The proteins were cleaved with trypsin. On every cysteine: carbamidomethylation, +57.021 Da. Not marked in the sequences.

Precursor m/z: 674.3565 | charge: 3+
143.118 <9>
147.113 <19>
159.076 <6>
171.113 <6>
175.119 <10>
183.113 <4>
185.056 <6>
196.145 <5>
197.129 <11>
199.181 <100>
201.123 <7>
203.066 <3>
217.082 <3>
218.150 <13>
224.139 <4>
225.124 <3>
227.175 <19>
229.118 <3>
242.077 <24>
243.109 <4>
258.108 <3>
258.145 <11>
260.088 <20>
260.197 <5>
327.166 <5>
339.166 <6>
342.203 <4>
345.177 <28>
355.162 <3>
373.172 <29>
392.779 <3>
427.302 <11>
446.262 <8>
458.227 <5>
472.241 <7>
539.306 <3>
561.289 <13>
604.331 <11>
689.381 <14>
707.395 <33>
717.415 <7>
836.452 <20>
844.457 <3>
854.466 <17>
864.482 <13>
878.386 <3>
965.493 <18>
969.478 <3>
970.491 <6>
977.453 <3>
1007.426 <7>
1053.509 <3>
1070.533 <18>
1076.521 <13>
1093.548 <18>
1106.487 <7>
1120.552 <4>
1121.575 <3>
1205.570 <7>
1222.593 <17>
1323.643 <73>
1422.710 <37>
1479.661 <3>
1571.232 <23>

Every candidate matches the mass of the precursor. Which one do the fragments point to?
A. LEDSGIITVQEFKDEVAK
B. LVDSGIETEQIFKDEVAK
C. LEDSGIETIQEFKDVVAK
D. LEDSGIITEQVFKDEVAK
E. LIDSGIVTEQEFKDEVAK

E
Per candidate, the matched b and y ions number 8 for A, 8 for B, 2 for C, 6 for D and 13 for E.

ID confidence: 99%
Fragment ions: 143.118 = int(GI-CO), 147.113 = y(1), 171.113 = int(GI), 185.056 = int(DS-H2O), 199.181 = a(2), 201.123 = y(2)-NH3, 203.066 = int(DS), 218.150 = y(2), 227.175 = b(2), 229.118 = int(ID), 242.077 = int(DSG-H2O), 258.108 = int(EQ), 258.145 = int(SGI), 260.088 = int(DSG), 342.203 = b(3), 355.162 = int(KDE-H2O), 373.172 = int(KDE), 446.262 = y(4), 458.227 = int(VTEQ), 472.241 = int(KDEV), 561.289 = y(5), 689.381 = y(6), 836.452 = y(7), 965.493 = y(8), 1076.521 = y(9)-NH3, 1093.548 = y(9), 1205.570 = y(10)-NH3, 1222.593 = y(10), 1323.643 = y(11), 1422.710 = y(12)
Further peaks fit a co-eluting peptide: SANFSENSLTDFPANIHR, 3+, precursor 673.99. Ions: 159.076 = b(2), 175.119 = y(1), 539.306 = y(4), 707.395 = y(6), 854.466 = y(7), 1070.533 = y(9)